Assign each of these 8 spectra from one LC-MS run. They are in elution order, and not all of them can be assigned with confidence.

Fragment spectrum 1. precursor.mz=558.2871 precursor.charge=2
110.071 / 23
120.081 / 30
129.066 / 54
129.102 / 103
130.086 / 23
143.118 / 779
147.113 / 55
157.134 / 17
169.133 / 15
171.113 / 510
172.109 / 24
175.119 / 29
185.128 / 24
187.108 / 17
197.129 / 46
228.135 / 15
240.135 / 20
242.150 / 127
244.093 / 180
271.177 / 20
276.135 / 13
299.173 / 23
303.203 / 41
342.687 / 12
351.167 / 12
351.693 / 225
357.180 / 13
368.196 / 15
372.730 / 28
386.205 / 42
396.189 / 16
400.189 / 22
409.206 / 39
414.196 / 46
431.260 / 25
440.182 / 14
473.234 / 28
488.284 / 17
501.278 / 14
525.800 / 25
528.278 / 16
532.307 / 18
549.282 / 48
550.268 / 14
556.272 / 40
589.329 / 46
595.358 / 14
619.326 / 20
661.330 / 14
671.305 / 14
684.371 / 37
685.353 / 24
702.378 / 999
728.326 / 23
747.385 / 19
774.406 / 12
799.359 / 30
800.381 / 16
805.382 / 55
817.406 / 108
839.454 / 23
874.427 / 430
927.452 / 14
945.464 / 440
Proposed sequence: GLAGDP[+15.9949]GTQGVK, fairly high, 90%
Annotated peaks:
| m/z | ion |
|---|---|
| 147.113 | y1 +K |
| 303.203 | y3 +GV |
| 431.260 | y4 +Q |
| 532.307 | y5 +T |
| 589.329 | y6 +G |
| 702.378 | y7 +P[+15.9949] |
| 351.693 | y7++ |
| 817.406 | y8 +D |
| 409.206 | y8++ |
| 874.427 | y9 +G |
| 945.464 | y10 +A |
| 473.234 | y10++ |
| 171.113 | b2 +GL |
| 242.150 | b3 +A |
| 299.173 | b4 +G |
| 414.196 | b5 +D |
| 129.102 | y1-H2O |
| 130.086 | y1-NH3 |
| 684.371 | y7-H2O |
| 685.353 | y7-NH3 |
| 342.687 | y7-H2O++ |
| 800.381 | y8-NH3 |
| 927.452 | y10-H2O |
| 396.189 | b5-H2O |
| 143.118 | a2 |
| 271.177 | a4 |
| 386.205 | a5 |
| 549.282 | parent-H2O++ |
| 129.066 | int AG |
| 157.134 | int LA-CO |
| 185.128 | int LA |
| 244.093 | int AGD |
| 556.272 | int P[+15.9949]GTQGV |

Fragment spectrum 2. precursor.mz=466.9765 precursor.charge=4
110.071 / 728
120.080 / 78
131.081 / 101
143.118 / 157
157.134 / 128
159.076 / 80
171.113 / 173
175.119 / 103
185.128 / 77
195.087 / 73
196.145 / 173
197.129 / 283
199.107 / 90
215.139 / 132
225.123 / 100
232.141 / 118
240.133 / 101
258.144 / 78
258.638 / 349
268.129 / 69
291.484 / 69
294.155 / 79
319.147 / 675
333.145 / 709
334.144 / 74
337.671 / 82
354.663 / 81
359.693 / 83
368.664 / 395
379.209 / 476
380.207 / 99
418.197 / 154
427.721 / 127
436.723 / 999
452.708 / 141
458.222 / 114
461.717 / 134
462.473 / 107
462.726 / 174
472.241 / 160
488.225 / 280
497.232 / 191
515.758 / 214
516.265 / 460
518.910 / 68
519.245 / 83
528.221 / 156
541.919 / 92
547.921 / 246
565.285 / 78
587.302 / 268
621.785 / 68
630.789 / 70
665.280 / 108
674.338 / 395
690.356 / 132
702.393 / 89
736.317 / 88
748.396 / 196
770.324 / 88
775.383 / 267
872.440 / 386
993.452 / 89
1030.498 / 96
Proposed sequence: QLS[-18.0106]C[+57.0215]GHAVSAPTSAHFGR, fairly high, 85%
Annotated peaks:
| m/z | ion |
|---|---|
| 175.119 | y1 +R |
| 232.141 | y2 +G |
| 379.209 | y3 +F |
| 516.265 | y4 +H |
| 258.638 | y4++ |
| 587.302 | y5 +A |
| 294.155 | y5++ |
| 674.338 | y6 +S |
| 337.671 | y6++ |
| 775.383 | y7 +T |
| 872.440 | y8 +P |
| 436.723 | y8++ |
| 291.484 | y8+++ |
| 472.241 | y9++ +A |
| 1030.498 | y10 +S |
| 515.758 | y10++ |
| 565.285 | y11++ +V |
| 518.910 | y15+++ |
| 541.919 | y16+++ +S[-18.0106] |
| 528.221 | b5 |
| 665.280 | b6 +H |
| 333.145 | b6++ |
| 736.317 | b7 +A |
| 368.664 | b7++ |
| 418.197 | b8++ +V |
| 461.717 | b9++ +S |
| 993.452 | b10 +A |
| 497.232 | b10++ |
| 427.721 | y8-H2O++ |
| 225.123 | b2-NH3 |
| 452.708 | b9-H2O++ |
| 488.225 | b10-H2O++ |
| 630.789 | b13-H2O++ |
| 462.473 | parent-H2O++++ |
| 462.726 | parent-NH3++++ |
| 131.081 | int SA-CO |
| 143.118 | int AV-CO |
| 159.076 | int SA |
| 171.113 | int AV |
| 195.087 | int GH |
| 199.107 | int PT |
| 240.133 | int AVS-H2O |
| 258.144 | int AVS |
| 110.071 | imm H |
| 120.080 | imm F |
| 519.245 | y15+++ M+1 |

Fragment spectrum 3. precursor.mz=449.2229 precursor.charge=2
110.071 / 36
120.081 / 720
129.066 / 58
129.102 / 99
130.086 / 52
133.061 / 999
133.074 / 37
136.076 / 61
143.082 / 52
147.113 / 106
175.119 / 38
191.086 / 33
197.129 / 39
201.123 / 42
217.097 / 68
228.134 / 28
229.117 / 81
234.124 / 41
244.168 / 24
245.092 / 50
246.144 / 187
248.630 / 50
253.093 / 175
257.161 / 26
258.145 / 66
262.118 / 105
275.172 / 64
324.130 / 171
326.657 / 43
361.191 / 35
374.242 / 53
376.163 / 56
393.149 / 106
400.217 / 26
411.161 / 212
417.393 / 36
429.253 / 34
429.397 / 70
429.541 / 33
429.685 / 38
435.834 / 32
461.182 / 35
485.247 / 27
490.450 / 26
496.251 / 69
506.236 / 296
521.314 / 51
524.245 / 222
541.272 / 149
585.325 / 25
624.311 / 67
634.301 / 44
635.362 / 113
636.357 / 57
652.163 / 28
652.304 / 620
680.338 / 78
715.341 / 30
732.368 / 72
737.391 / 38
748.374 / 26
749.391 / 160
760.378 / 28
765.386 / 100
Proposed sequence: DHASIQIN, high, 99%
Annotated peaks:
| m/z | ion |
|---|---|
| 133.061 | y1 +N |
| 246.144 | y2 +I |
| 253.093 | b2 +DH |
| 324.130 | b3 +A |
| 411.161 | b4 +S |
| 524.245 | b5 +I |
| 652.304 | b6 +Q |
| 326.657 | b6++ |
| 765.386 | b7 +I |
| 228.134 | y2-H2O |
| 229.117 | y2-NH3 |
| 393.149 | b4-H2O |
| 506.236 | b5-H2O |
| 496.251 | a5 |
| 624.311 | a6 |
| 737.391 | a7 |
| 201.123 | int SI |
| 400.217 | int ASIQ |
| 110.071 | imm H |

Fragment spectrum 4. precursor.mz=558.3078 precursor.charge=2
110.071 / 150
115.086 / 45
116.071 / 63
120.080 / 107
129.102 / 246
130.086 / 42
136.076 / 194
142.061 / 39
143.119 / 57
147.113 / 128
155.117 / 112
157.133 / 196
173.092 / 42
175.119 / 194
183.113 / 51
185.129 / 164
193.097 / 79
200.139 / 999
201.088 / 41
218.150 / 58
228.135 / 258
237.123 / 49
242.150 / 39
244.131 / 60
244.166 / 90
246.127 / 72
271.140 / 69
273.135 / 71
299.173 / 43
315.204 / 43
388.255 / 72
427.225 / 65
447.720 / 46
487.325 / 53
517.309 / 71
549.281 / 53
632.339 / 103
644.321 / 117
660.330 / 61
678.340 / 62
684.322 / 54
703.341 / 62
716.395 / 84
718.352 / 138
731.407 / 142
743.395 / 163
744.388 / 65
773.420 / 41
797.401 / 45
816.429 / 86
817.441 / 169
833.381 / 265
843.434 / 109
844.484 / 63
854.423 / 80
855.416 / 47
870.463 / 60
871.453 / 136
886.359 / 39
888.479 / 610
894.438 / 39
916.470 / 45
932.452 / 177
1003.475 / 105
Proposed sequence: [+57.0215]-GIATNDVGIAK, medium, 70%
Annotated peaks:
| m/z | ion |
|---|---|
| 147.113 | y1 +K |
| 218.150 | y2 +A |
| 388.255 | y4 +GI |
| 487.325 | y5 +V |
| 244.166 | y5++ |
| 716.395 | y7 +ND |
| 817.441 | y8 +T |
| 888.479 | y9 +A |
| 228.135 | b2 +[+57.0215]-GI |
| 299.173 | b3 +A |
| 129.102 | y1-H2O |
| 130.086 | y1-NH3 |
| 870.463 | y9-H2O |
| 871.453 | y9-NH3 |
| 200.139 | a2 |
| 242.150 | int GIA |

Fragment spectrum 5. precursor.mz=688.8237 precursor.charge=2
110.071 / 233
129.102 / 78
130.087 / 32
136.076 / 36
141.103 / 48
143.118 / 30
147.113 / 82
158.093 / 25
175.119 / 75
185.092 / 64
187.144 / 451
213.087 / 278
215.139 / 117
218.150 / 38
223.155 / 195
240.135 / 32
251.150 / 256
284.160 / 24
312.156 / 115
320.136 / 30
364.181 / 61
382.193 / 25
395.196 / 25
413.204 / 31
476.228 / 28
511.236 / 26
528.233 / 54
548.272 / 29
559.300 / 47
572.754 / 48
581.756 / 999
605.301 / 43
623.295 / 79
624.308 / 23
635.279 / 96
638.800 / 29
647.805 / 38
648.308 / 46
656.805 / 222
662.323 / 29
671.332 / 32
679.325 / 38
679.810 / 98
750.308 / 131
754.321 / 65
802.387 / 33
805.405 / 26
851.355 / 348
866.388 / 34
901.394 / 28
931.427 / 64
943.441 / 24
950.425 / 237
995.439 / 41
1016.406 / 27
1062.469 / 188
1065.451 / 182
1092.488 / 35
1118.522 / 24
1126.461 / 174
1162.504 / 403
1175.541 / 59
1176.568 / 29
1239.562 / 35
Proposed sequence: TLPDVTDC[+57.0215]EQAK, high, 99%
Annotated peaks:
| m/z | ion |
|---|---|
| 147.113 | y1 +K |
| 218.150 | y2 +A |
| 635.279 | y5 +C[+57.0215]EQ |
| 750.308 | y6 +D |
| 851.355 | y7 +T |
| 950.425 | y8 +V |
| 1065.451 | y9 +D |
| 1162.504 | y10 +P |
| 581.756 | y10++ |
| 215.139 | b2 +TL |
| 129.102 | y1-H2O |
| 130.087 | y1-NH3 |
| 572.754 | y10-H2O++ |
| 187.144 | a2 |
| 679.810 | parent-H2O++ |
| 185.092 | int PD-CO |
| 213.087 | int PD |
| 312.156 | int PDV |
| 413.204 | int PDVT |
| 528.233 | int PDVTD |

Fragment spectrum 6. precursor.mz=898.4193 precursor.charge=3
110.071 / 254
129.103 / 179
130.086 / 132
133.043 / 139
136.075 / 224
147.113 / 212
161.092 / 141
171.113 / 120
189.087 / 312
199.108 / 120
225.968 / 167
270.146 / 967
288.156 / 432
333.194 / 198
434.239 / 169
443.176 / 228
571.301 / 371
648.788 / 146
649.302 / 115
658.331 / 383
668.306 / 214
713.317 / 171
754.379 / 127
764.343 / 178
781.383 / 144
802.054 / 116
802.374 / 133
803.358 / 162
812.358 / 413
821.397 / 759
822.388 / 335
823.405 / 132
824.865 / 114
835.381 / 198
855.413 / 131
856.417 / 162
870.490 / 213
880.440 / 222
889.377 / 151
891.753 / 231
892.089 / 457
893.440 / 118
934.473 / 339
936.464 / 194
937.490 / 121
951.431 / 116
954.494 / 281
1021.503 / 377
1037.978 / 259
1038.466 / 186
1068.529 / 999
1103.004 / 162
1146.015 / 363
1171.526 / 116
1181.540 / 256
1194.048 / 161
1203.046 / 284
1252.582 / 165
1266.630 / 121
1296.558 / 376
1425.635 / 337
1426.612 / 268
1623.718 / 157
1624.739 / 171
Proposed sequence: STVISEHTVNPTEDC[+57.0215]SIYSHTWK as its M+2 isotope, high, 99%
Annotated peaks:
| m/z | ion |
|---|---|
| 147.113 | y1 +K |
| 333.194 | y2 +W |
| 434.239 | y3 +T |
| 571.301 | y4 +H |
| 658.331 | y5 +S |
| 821.397 | y6 +Y |
| 934.473 | y7 +I |
| 1021.503 | y8 +S |
| 1181.540 | y9 +C[+57.0215] |
| 1296.558 | y10 +D |
| 648.788 | y10++ |
| 1425.635 | y11 +E |
| 713.317 | y11++ |
| 1623.718 | y13 +PT |
| 812.358 | y13++ |
| 1037.978 | y17++ |
| 1146.015 | y19++ +SE |
| 189.087 | b2 +ST |
| 288.156 | b3 +V |
| 754.379 | b7 |
| 855.413 | b8 +T |
| 954.494 | b9 +V |
| 1068.529 | b10 +N |
| 1266.630 | b12 +PT |
| 129.103 | y1-H2O |
| 130.086 | y1-NH3 |
| 803.358 | y13-H2O++ |
| 1194.048 | y20-NH3++ |
| 270.146 | b3-H2O |
| 936.464 | b9-H2O |
| 1171.526 | b21-NH3++ |
| 161.092 | a2 |
| 891.753 | parent-H2O+++ |
| 892.089 | parent-NH3+++ |
| 171.113 | int PT-CO |
| 199.108 | int PT |
| 443.176 | int PTED |
| 110.071 | imm H |
| 133.043 | imm C(cam) |
| 136.075 | imm Y |
| 856.417 | b8 M+1 |

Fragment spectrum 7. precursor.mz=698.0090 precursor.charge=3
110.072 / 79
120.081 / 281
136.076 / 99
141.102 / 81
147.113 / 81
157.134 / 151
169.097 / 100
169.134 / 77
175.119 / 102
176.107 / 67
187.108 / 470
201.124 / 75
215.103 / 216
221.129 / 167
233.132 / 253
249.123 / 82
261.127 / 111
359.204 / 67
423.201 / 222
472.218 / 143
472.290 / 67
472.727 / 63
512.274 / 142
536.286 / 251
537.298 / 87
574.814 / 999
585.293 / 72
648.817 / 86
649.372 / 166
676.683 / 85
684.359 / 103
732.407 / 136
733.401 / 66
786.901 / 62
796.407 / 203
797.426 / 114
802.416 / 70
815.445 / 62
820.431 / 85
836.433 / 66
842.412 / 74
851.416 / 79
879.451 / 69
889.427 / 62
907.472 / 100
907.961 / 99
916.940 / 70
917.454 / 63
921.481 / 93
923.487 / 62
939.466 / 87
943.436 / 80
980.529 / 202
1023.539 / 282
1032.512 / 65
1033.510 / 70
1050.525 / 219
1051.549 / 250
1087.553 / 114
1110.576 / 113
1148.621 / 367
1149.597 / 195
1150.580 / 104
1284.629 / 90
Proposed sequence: DVIQNHLTEVMM[+31.9898]LLTM[+15.9949]R, low, 55% or DVIQNHLTEVM[+31.9898]MLLTM[+15.9949]R, very low, 35%
The doubt is over which residue is modified.
Annotated peaks (best match):
| m/z | ion |
|---|---|
| 175.119 | y1 +R |
| 423.201 | y3 +TM[+15.9949] |
| 536.286 | y4 +L |
| 649.372 | y5 +L |
| 943.436 | y7 +MM[+31.9898] |
| 472.218 | y7++ |
| 939.466 | y15++ |
| 215.103 | b2 +DV |
| 820.431 | b7 |
| 921.481 | b8 +T |
| 1050.525 | b9 +E |
| 1149.597 | b10 +V |
| 359.204 | y3-CH4SO |
| 472.290 | y4-CH4SO |
| 907.472 | y15-CH4SO++ |
| 802.416 | b7-H2O |
| 1032.512 | b9-H2O |
| 187.108 | a2 |
| 676.683 | parent-CH4SO+++ |
| 110.072 | imm H |
| 1033.510 | b9-H2O M+1 |

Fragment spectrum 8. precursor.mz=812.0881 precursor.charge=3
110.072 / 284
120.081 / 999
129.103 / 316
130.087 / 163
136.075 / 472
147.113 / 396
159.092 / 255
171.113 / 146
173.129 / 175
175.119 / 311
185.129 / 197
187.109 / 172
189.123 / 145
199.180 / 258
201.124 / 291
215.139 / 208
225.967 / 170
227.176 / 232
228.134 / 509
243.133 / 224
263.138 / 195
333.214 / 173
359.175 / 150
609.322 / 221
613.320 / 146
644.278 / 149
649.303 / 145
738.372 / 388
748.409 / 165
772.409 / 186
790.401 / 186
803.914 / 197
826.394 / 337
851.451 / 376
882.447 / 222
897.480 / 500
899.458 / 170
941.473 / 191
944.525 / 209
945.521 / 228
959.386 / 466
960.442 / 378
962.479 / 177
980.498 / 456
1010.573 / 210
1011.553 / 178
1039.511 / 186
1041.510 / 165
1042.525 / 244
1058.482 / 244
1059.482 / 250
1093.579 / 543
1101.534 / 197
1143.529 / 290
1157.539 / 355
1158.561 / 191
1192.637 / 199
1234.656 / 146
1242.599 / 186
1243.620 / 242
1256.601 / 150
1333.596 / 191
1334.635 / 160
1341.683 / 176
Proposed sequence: LAPPGNYDISDVVLELEFESVK, high, 99%
Annotated peaks:
| m/z | ion |
|---|---|
| 147.113 | y1 +K |
| 333.214 | y3 +SV |
| 609.322 | y5 +FE |
| 738.372 | y6 +E |
| 851.451 | y7 +L |
| 980.498 | y8 +E |
| 1093.579 | y9 +L |
| 1192.637 | y10 +V |
| 185.129 | b2 +LA |
| 941.473 | b9 |
| 1143.529 | b11 +SD |
| 1242.599 | b12 +V |
| 1341.683 | b13 +V |
| 129.103 | y1-H2O |
| 130.087 | y1-NH3 |
| 962.479 | y8-H2O |
| 120.081 | imm F |
| 136.075 | imm Y |

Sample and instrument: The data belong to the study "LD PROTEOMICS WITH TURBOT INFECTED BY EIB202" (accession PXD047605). The biological material was derived from Scophthalmus maximus. Experimental condition: material: liver lipid droplets; time: 48 hours post-injection; treatment: PBS injection (control). The proteins were cleaved with trypsin. Mass spectrometer Q Exactive HF, fragmentation HCD.